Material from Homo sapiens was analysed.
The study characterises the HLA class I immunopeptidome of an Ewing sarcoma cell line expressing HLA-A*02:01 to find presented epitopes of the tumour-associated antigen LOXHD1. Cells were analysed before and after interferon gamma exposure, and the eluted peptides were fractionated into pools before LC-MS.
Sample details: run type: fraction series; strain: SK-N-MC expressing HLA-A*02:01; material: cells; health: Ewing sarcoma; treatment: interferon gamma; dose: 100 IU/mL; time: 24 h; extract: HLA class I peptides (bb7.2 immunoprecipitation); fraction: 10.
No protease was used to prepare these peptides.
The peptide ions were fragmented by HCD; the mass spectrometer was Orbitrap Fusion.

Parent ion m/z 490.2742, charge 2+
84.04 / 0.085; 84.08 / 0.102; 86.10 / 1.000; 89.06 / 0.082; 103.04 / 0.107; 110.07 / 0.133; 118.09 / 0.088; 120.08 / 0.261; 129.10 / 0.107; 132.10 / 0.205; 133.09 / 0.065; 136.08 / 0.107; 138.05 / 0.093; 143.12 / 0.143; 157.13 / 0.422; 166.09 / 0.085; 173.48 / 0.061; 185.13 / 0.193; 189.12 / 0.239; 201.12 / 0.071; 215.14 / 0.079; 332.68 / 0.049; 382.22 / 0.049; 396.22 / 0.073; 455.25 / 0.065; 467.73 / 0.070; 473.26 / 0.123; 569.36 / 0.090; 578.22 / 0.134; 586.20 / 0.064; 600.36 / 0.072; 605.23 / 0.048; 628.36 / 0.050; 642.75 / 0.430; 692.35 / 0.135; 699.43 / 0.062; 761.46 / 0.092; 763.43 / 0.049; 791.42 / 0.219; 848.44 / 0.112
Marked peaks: 86.10 (immonium L/I) | 120.08 (immonium F) | 189.12 (y2) | 791.42 (b7) | 132.10 (y1) | 692.35 (b6) | 848.44 (b8) | 761.46 (y7) | 396.22 (b7++) | 763.43 (a7)
Putative IDs:
1. SMGRIFVGL [80%]
2. AM(+15.99)GRIFVGL [15%]
Measured neutral mass: 978.534 Da